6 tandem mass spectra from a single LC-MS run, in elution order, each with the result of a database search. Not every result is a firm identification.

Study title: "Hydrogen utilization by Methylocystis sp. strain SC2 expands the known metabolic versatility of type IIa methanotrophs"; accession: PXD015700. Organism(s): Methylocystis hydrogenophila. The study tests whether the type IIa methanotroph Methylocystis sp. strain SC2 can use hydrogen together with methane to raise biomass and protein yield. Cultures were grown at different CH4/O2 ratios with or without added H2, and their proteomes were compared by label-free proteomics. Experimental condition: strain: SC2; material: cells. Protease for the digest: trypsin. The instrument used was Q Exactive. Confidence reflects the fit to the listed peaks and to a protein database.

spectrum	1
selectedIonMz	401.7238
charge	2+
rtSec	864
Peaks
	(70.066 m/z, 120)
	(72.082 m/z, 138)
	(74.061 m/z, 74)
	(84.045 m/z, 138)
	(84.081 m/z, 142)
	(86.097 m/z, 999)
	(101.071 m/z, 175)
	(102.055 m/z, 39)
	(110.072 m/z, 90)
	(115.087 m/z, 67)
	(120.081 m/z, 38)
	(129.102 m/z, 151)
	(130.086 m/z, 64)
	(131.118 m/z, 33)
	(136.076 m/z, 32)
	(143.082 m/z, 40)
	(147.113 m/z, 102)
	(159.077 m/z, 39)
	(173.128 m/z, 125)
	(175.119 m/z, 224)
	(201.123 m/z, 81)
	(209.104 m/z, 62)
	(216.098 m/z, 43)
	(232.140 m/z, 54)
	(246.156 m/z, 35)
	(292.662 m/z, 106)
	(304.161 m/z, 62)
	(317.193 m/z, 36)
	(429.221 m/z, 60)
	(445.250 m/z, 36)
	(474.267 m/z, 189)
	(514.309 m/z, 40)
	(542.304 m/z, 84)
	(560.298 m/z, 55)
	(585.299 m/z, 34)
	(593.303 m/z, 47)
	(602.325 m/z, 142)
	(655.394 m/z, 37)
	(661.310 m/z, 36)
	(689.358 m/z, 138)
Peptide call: no confident match

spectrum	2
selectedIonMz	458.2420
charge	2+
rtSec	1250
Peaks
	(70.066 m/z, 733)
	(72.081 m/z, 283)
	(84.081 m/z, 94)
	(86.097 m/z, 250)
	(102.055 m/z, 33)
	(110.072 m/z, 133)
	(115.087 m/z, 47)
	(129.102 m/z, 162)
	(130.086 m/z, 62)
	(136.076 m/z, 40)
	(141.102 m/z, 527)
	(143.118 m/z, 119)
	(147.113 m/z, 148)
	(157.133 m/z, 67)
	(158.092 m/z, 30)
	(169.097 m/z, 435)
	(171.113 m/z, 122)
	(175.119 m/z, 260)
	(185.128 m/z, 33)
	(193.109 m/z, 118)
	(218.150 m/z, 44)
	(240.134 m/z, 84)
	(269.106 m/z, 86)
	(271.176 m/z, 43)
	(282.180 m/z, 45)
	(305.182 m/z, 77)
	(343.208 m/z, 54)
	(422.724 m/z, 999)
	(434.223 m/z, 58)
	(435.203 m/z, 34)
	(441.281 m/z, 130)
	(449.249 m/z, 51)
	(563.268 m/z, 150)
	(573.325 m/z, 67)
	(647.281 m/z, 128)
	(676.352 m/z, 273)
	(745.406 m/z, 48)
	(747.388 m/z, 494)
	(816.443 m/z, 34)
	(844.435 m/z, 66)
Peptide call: unidentified

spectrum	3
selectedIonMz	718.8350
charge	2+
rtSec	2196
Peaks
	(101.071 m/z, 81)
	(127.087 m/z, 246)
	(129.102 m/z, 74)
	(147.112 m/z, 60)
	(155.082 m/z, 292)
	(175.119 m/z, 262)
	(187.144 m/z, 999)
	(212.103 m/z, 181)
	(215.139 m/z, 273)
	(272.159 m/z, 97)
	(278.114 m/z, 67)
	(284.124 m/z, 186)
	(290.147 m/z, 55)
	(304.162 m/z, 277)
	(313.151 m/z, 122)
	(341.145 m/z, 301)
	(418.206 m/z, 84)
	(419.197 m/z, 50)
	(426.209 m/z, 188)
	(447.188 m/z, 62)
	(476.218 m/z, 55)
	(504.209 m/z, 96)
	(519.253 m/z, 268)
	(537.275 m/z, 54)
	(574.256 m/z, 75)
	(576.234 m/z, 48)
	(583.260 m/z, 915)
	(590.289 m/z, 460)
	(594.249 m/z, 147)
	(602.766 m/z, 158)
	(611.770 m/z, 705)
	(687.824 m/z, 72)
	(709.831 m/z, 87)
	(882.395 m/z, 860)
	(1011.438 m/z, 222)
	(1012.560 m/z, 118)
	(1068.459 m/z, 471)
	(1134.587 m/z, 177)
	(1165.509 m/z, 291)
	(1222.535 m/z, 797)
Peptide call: no peptide assigned

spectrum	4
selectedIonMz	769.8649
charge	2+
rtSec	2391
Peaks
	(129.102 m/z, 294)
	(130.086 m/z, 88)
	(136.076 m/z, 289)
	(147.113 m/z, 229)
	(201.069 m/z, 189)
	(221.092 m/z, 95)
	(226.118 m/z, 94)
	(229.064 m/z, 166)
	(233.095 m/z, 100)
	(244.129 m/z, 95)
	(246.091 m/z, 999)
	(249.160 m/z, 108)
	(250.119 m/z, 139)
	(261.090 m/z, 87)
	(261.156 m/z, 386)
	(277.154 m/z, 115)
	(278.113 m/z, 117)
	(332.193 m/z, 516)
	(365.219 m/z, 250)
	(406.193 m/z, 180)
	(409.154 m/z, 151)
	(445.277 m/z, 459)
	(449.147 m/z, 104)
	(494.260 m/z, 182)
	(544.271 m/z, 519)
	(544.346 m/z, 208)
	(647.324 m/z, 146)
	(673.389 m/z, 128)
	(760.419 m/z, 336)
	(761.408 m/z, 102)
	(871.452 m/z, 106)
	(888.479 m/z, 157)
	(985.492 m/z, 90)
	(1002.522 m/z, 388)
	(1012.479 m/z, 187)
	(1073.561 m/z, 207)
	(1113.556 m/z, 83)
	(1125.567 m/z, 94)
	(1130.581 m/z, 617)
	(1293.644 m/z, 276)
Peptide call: unassigned

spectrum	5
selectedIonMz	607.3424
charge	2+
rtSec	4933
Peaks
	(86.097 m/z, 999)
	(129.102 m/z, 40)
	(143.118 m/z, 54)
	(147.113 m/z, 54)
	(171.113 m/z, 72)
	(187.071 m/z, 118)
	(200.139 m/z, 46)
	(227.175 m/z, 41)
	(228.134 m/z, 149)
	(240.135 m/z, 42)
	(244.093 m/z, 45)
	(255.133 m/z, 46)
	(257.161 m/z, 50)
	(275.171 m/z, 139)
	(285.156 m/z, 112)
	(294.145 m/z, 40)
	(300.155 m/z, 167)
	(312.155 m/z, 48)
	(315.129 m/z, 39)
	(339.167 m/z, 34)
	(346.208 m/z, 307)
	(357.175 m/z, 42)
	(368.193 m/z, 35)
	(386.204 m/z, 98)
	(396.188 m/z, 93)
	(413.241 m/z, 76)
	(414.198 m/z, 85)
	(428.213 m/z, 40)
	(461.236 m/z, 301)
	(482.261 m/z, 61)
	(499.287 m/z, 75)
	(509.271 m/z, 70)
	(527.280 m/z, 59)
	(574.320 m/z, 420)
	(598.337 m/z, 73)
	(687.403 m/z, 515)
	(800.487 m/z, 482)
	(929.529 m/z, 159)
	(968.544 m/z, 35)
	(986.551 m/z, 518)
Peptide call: unassigned

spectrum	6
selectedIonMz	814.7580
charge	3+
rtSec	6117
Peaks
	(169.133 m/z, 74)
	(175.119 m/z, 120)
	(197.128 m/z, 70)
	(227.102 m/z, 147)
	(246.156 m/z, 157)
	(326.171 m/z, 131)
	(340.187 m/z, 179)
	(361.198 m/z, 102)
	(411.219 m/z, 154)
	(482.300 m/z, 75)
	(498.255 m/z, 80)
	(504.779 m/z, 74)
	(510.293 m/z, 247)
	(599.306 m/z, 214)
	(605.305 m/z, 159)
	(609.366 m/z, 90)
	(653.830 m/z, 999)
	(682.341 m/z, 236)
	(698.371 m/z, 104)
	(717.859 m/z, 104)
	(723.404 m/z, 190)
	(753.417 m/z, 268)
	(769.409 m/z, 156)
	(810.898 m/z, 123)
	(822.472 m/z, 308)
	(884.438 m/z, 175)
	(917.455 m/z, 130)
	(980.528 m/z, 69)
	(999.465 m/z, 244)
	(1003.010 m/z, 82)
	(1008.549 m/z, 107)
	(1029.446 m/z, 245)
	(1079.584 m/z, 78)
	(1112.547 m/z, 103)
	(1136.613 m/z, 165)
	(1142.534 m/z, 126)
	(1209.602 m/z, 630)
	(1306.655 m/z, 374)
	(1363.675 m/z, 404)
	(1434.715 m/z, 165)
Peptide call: none found